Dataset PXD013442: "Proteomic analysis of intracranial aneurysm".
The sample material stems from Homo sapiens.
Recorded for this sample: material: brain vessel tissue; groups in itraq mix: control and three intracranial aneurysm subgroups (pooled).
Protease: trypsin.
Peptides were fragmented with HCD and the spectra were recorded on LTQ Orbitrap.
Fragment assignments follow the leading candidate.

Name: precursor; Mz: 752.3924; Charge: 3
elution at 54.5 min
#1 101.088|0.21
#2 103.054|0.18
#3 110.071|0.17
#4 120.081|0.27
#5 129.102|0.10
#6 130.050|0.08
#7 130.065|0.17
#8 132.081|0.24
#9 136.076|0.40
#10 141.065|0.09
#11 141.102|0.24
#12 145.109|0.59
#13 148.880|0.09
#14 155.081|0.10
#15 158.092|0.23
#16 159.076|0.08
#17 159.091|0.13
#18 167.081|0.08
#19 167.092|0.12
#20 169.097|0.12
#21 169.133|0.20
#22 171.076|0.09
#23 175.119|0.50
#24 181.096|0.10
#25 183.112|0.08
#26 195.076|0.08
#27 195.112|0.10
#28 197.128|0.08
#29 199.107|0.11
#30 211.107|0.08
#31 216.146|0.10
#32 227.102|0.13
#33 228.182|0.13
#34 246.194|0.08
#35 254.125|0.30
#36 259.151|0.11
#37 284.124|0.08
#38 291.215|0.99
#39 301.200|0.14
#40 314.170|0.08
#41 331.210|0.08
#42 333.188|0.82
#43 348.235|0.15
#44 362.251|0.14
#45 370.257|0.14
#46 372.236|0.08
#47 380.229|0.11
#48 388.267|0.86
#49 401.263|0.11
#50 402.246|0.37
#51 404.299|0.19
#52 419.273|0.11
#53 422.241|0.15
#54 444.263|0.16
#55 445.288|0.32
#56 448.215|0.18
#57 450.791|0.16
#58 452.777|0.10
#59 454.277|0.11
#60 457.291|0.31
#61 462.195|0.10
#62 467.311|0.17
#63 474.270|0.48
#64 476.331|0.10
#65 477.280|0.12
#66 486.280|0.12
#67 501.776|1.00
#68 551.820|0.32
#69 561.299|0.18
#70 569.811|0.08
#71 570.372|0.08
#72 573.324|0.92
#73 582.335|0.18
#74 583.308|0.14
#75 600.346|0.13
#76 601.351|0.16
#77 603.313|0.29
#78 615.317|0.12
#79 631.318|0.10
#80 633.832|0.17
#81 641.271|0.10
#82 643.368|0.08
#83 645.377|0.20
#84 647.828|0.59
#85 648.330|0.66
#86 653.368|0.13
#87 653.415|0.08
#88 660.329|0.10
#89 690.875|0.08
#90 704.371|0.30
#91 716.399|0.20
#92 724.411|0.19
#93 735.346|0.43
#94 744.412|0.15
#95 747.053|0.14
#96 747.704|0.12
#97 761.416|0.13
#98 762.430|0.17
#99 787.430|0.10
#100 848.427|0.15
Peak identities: nothing assigned
Matches: no confident match
Observed mass: 2254.155 Da